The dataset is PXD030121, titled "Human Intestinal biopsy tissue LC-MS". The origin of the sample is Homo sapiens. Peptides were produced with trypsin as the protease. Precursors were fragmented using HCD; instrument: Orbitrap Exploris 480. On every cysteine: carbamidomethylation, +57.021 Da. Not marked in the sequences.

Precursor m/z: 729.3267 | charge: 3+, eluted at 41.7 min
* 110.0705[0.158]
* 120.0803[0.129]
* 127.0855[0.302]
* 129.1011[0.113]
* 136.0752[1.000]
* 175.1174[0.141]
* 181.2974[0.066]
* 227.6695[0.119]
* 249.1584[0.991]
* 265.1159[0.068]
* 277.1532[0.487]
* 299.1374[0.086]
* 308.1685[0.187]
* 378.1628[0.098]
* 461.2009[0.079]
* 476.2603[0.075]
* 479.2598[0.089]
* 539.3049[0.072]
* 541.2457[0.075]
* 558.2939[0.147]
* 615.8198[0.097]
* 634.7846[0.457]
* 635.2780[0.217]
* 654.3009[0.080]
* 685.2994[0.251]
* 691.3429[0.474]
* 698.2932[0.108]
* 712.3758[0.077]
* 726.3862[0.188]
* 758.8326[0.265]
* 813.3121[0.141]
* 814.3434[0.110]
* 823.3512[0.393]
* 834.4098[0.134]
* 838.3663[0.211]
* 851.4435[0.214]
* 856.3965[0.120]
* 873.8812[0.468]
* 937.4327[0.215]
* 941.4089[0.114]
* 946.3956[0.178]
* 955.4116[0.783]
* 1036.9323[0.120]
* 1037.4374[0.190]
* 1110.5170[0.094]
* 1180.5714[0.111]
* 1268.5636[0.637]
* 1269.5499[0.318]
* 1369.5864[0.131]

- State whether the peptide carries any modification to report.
  No, nothing to report.

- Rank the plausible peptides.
  LYYTEFTPTEKDEYACR 99%

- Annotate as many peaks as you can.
  imm(F) = 120.0803, imm(Y) = 136.0752, y1 = 175.1174, a2 = 249.1584, int(YT) = 265.1159, b2 = 277.1532, int(TEF) = 378.1628, y10²⁺ = 634.7846, y11²⁺ = 685.2994, y5 = 698.2932, y12²⁺ = 758.8326, y6 = 813.3121, y13-H2O²⁺ = 814.3434, y13²⁺ = 823.3512, y14²⁺ = 873.8812, y7 = 941.4089, y15-H2O²⁺ = 946.3956, y15²⁺ = 955.4116, y16²⁺ = 1036.9323, y16²⁺+i = 1037.4374, y10 = 1268.5636, y11 = 1369.5864

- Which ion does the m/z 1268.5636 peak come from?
  The identity of the m/z 1268.5636 peak is y10: the last 10 residues (PTEKDEYACR), charge 1+.

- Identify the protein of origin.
  Beta-2-microglobulin (B2M, P61769), residues 85 to 101.

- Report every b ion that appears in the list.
  b2.

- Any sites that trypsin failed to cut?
  1, on the C-terminal side of K11.